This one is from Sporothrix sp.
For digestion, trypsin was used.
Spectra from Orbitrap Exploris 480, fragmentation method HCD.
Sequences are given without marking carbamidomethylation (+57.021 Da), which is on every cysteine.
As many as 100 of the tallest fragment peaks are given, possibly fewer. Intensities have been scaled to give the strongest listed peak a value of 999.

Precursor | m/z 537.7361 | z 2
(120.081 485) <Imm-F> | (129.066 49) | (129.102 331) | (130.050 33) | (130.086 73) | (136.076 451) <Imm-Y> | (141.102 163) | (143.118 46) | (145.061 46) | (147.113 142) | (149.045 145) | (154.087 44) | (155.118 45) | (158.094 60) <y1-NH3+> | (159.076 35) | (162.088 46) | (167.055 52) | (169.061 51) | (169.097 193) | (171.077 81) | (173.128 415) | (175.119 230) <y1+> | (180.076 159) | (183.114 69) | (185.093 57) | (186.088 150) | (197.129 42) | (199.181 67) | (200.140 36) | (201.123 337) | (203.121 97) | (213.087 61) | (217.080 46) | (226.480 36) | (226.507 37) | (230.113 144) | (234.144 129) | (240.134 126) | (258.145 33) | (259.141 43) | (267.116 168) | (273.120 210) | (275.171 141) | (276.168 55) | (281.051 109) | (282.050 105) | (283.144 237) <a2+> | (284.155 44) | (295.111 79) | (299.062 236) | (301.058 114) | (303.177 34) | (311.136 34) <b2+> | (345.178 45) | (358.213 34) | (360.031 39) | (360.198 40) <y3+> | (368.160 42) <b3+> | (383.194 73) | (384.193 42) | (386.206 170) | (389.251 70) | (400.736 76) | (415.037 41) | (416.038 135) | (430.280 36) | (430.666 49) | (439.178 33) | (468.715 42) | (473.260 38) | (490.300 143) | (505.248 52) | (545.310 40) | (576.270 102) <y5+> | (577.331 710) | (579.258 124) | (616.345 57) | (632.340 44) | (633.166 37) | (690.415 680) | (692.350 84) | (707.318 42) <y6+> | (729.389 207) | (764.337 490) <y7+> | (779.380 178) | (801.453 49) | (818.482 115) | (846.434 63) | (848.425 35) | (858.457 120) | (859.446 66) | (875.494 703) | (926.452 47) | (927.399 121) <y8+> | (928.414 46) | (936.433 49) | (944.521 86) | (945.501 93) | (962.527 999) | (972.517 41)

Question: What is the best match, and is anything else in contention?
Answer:
1. FYGMSENAR | secure
Probably mixed in: ISGQLSTITR [z=2] - 201.12 b2+; 258.15 b3+; 276.17 y2+; 386.21 b4+; 389.25 y3+; 490.30 y4+; 577.33 y5+; 690.42 y6+; 875.49 y8+; 962.53 y9+